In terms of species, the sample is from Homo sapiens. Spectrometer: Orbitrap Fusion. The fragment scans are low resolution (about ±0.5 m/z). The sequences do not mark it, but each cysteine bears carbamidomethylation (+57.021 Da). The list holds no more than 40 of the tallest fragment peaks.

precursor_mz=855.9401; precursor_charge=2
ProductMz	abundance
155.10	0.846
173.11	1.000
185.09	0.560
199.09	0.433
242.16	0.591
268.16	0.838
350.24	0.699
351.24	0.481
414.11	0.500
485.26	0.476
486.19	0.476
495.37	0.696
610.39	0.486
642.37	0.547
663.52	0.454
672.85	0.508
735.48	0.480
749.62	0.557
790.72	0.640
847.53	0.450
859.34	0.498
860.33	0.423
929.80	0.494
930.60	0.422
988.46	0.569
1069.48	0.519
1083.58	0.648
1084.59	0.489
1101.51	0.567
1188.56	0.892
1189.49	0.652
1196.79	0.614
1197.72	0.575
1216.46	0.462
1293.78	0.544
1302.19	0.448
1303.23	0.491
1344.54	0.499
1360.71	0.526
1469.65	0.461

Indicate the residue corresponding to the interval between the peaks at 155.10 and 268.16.
For a gap of 113.06, the match is leucine or isoleucine (L/I), with residue mass 113.08.

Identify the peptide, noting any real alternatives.
IQSGHSLEGCFQVIK[Label:13C(6)15N(2)], 99%

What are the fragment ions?
1188.56 -> y10+; 155.10 -> y1+; 268.16 -> y2+; 495.37 -> y4+; 1189.49 -> y10+ M+1; 242.16 -> b2+; 988.46 -> y8+; 1101.51 -> y9+; 642.37 -> y5+; 1069.48 -> b10+; 672.85 -> b12++; 1344.54 -> b12+; 859.34 -> y7+; 610.39 -> b6+; 735.48 -> y13++; 1216.46 -> b11+; 1469.65 -> y13+; 663.52 -> y11++

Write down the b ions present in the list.
b2, b6, b10, b11 and b12.

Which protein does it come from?
Ubiquitin-like modifier-activating enzyme 6 (UBA6, A0AVT1), residues 673 to 687.